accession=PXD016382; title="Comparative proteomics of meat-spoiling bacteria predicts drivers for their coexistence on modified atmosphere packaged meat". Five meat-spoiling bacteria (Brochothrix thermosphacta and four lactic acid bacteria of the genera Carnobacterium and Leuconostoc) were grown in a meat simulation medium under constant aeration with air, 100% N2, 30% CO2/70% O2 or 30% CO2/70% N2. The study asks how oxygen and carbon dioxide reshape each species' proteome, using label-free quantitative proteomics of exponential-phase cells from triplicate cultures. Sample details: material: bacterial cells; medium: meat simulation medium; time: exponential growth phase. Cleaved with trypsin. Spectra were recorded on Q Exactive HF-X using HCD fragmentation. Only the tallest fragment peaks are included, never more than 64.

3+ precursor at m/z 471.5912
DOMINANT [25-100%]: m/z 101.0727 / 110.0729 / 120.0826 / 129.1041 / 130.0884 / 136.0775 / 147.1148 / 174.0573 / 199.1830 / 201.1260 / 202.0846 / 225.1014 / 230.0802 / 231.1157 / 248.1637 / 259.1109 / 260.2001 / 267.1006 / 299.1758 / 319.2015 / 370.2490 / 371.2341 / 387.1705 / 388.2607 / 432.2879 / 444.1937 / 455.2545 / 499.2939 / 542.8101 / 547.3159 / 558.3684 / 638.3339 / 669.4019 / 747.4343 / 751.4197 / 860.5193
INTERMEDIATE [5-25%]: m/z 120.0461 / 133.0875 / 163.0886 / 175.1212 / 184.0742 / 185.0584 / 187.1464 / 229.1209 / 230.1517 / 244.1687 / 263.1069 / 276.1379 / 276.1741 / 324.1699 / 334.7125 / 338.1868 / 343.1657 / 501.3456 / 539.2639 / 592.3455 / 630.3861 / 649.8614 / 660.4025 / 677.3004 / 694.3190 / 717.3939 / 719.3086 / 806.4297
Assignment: NDVSHLSIDIATK
Certainty: 0.99
Next best: none found
Formula: C60H101N17O22 | Theoretical neutral mass: 1411.7307 Da | Mass error: +14.9 ppm | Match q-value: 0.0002 | Observed mass: 1411.752 Da
Annotated peaks: 110.0729 [imm H], 129.1041 [y1-18], 130.0884 [y1-17], 147.1148 [y1], 202.0846 [a2], 230.0802 [b2], 230.1517 [y2-18], 248.1637 [y2], 319.2015 [y3], 324.1699 [int(VSH)], 338.1868 [int(SHL)], 432.2879 [y4], 499.2939 [y9^2], 542.8101 [y10^2], 547.3159 [y5], 592.3455 [y11^2], 649.8614 [y12^2], 660.4025 [y6], 747.4343 [y7], 860.5193 [y8]